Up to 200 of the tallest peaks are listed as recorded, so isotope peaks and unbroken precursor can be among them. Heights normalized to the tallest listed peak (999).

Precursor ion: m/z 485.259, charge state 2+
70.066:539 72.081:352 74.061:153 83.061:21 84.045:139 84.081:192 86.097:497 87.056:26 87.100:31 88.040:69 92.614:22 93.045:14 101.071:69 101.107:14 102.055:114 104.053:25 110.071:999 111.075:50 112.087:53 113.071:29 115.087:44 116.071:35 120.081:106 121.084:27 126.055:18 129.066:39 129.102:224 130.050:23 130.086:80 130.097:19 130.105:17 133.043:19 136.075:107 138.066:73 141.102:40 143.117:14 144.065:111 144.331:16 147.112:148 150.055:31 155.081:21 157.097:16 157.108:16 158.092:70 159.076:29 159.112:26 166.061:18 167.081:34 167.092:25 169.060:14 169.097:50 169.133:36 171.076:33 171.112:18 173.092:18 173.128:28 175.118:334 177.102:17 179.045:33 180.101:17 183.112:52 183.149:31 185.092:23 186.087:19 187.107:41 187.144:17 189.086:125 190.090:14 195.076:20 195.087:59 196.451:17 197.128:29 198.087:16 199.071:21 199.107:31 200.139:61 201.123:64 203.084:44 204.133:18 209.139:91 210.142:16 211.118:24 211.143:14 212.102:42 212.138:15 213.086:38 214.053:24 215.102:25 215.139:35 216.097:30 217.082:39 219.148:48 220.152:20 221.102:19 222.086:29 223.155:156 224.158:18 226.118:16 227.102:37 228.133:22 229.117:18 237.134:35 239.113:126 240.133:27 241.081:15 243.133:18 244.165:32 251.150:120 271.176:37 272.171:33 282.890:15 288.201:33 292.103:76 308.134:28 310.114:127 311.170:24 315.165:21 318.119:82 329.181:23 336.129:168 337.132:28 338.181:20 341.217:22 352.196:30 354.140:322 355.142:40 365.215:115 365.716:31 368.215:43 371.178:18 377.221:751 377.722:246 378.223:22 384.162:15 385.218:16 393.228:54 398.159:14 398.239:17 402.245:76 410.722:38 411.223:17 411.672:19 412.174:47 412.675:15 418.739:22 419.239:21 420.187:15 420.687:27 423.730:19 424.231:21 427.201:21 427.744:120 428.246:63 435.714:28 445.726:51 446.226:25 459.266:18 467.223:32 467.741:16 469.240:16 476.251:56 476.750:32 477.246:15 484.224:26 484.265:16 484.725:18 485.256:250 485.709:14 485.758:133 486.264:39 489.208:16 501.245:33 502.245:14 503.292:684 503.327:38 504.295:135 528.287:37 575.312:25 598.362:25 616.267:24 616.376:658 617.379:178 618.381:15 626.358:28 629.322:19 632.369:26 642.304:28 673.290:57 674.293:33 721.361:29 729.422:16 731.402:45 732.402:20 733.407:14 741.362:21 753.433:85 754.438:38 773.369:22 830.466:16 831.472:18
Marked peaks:
Imm-T	74.061
Imm-L/I	86.097
Imm-N	87.056
Imm-L/I isotope	87.100
a1	88.040
Imm-H	110.071
Imm-H isotope	111.075
Imm-R-NH3	112.087
y1-H2O	157.108
y1-NH3	158.092
y1	175.118
int IT-CO	187.144
a2	189.086
a2 isotope	190.090
int IT-H2O	197.128
int TN-H2O	198.087
b2-H2O	199.071
int NL-CO	200.139
int TH-CO	211.118
int IT	215.139
int TN	216.097
b2	217.082
int TH-H2O	221.102
int HI-CO	223.155
int HI-CO isotope	224.158
int NL	228.133
int TH	239.113
int HI	251.150
y2-NH3	271.176
y2	288.201
int ITN-H2O	311.170
int ITN	329.181
b3-H2O	336.129
b3-H2O isotope	337.132
int THI	352.196
b3	354.140
b3 isotope	355.142
y6-H2O(2+)	368.215
y6(2+)	377.221
y6(2+) isotope	377.722
y6(2+) 2nd isotope	378.223
y3-NH3	385.218
y3	402.245
y7-H2O(2+)	418.739
y7-H2O(2+) isotope	419.239
y7(2+)	427.744
y7(2+) isotope	428.246
b4	467.223
precursor-H2O(2+)	476.251
precursor-H2O(2+) isotope	476.750
precursor(2+)	485.256
precursor(2+) isotope	485.758
precursor(2+) 2nd isotope	486.264
y4	503.292
y4 isotope	504.295
y5-H2O	598.362
y5	616.376
y5 isotope	617.379
y5 2nd isotope	618.381
y6	753.433
y6 isotope	754.438
Likeliest peptide: DTHITNLR [99%]
Mods: none; Formula: C40H68N14O14; Theoretical neutral mass: 968.5039 Da; Intensity explained: 56%; Bond coverage: 7 of 7; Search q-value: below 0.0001; Protein: Coronin (CORO7, A0A671Y994); Location: 488-495; Neutral mass: 968.503 Da

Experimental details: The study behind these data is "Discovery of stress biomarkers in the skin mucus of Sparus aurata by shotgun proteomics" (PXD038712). Species of origin: Sparus aurata. Cleaved with trypsin. What were the spectra measured on? Q Exactive.